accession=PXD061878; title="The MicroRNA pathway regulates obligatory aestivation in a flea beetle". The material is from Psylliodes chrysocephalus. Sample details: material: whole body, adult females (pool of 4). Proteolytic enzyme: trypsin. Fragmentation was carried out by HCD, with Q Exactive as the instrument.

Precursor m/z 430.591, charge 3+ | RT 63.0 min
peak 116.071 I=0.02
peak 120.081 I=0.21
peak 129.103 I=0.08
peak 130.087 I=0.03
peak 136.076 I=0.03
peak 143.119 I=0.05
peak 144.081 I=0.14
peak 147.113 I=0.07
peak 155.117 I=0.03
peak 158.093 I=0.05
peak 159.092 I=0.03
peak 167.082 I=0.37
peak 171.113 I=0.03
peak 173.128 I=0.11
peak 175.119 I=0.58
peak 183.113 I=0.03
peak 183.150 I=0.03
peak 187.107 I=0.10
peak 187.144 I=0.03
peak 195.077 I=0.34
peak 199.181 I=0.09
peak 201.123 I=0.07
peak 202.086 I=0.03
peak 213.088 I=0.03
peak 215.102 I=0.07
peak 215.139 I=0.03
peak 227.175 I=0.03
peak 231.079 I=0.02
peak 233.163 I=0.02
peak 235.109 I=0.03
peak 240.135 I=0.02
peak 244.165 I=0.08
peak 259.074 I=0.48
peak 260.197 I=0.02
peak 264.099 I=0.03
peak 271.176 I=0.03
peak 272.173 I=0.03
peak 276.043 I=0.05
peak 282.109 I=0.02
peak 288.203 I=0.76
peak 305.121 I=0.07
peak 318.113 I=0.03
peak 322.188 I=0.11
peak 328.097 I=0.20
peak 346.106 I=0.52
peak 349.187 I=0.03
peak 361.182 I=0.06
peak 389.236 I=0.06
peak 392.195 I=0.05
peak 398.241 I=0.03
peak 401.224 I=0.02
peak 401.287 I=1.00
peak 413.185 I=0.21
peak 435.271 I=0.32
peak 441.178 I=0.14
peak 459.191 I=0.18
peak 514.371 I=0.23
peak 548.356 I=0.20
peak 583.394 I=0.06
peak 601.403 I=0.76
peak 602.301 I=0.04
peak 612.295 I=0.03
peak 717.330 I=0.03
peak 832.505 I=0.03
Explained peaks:
mz,ion
175.119,y1+ +R
322.188,y2+ +F
435.271,y3+ +L
548.356,y4+ +L
832.505,y7+ +GNI
201.123,b2+ +LS
158.093,y1-NH3+
183.113,b2-H2O+
612.295,b7-NH3+
173.128,a2+
398.241,int. GNIL
120.081,Imm-F
Candidate sequences:
* LSSAVGNILLFR	99%
Chemical formula: C59H100N16O16; Explained intensity: 20%; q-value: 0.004; Organism: Psylliodes chrysocephalus; Order not shown by the fragments: L1-S2, S3-V5, G6-I8